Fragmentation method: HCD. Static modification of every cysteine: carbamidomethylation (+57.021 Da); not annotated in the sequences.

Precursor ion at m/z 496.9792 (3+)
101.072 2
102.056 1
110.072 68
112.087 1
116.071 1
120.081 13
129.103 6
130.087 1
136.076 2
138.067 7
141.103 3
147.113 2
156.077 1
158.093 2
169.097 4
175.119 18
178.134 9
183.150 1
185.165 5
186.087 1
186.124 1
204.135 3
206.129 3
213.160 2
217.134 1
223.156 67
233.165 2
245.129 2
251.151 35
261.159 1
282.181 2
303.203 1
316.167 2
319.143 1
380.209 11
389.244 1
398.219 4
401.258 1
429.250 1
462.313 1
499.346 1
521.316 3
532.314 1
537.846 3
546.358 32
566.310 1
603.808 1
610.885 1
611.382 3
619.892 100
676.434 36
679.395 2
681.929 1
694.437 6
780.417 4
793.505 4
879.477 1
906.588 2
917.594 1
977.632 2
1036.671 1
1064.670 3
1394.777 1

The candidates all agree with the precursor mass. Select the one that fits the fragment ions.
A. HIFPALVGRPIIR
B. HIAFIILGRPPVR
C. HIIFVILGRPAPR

A, that is, HIFPALVGRPIIR.

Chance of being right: 0.99
Fragment matches:
y1+ 175.119
y8++ 462.313
y10++ 546.358
y11++ 619.892
y12++ 676.434
b2+ 251.151
b3+ 398.219
b5+ 566.310
b6+ 679.395
y1-NH3+ 158.093
y6-NH3+ 694.437
y7-NH3+ 793.505
y8-NH3+ 906.588
y9-NH3+ 977.632
y10-NH3++ 537.846
y11-NH3++ 611.382
b3-H2O+ 380.209
a2+ 223.156
internal-PA-CO 141.103
internal-PA 169.097
internal-LV-CO 185.165
internal-LV 213.160
internal-FP-CO 217.134
internal-IF-CO 233.165
internal-FP 245.129
internal-IF 261.159
internal-PAL 282.181
internal-FPA 316.167
internal-IFPA 429.250
Imm-H 110.072
Imm-R-NH3 112.087
Imm-F 120.081